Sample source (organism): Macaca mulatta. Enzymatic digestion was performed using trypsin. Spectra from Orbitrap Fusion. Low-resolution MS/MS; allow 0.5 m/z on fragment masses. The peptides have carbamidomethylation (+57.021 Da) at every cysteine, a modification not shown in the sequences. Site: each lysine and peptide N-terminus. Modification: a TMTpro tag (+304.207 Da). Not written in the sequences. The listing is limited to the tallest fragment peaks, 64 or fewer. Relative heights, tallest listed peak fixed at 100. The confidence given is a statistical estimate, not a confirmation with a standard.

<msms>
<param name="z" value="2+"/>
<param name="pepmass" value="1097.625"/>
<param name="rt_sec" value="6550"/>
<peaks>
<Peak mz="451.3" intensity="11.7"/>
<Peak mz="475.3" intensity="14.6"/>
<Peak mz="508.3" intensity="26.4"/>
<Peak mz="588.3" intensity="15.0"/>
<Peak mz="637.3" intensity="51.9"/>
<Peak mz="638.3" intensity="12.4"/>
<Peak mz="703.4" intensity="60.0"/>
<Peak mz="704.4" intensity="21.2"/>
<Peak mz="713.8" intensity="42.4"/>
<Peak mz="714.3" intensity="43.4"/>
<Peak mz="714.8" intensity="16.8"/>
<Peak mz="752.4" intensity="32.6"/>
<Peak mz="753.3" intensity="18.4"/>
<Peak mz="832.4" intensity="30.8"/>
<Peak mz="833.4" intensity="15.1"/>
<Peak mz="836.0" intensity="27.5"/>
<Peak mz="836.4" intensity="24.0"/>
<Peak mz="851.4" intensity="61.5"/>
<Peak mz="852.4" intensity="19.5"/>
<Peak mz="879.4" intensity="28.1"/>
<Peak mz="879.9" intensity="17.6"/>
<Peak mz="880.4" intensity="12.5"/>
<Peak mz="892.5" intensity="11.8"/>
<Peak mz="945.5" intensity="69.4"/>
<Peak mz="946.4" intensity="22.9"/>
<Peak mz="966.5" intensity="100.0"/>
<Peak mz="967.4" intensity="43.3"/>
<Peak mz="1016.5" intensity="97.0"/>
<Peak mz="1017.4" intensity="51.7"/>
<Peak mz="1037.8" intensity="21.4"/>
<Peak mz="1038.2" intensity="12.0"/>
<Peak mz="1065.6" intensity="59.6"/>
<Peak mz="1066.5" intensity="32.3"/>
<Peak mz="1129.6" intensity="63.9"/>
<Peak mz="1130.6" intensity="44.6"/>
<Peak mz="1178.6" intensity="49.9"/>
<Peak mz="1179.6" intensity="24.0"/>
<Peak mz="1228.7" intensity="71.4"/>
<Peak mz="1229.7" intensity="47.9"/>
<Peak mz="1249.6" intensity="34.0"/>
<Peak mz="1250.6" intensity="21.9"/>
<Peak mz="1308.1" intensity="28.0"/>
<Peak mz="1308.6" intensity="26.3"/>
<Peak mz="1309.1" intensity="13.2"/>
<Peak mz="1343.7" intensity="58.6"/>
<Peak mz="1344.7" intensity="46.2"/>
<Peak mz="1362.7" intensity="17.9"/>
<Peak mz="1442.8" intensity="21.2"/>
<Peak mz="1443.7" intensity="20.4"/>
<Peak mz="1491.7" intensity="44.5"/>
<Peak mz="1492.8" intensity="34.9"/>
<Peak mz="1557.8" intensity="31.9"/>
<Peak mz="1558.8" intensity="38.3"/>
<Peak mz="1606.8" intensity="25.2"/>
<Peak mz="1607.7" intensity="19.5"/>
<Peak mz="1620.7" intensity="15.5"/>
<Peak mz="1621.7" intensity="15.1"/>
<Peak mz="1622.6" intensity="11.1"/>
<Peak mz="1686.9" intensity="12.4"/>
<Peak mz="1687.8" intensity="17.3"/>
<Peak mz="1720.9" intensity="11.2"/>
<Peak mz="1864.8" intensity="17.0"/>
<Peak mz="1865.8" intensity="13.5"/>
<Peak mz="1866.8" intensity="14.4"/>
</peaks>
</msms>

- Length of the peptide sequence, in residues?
  The peptide has 15 residues.

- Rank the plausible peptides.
  GLIDELALVDVDEGK
How sure: 0.99

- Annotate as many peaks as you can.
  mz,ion
451.3,y1
508.3,y2
637.3,y3
752.4,y4
851.4,y5
966.5,y6
1065.6,y7
1178.6,y8
1249.6,y9
1362.7,y10
1491.7,y11
1606.8,y12
475.3,b2
588.3,b3
703.4,b4
832.4,b5
945.5,b6
1016.5,b7
1129.6,b8
1228.7,b9
1343.7,b10
1442.8,b11
1557.8,b12
1686.9,b13
638.3,y3 isotope
704.4,b4 isotope
753.3,y4 isotope
833.4,b5 isotope
852.4,y5 isotope
946.4,b6 isotope
967.4,y6 isotope
1017.4,b7 isotope
1066.5,y7 isotope
1130.6,b8 isotope
1179.6,y8 isotope
1229.7,b9 isotope
1250.6,y9 isotope
1344.7,b10 isotope
1443.7,b11 isotope
1492.8,y11 isotope
1558.8,b12 isotope
1607.7,y12 isotope

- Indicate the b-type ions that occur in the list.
  b2, b3, b4, b5, b6, b7, b8, b9, b10, b11, b12 and b13.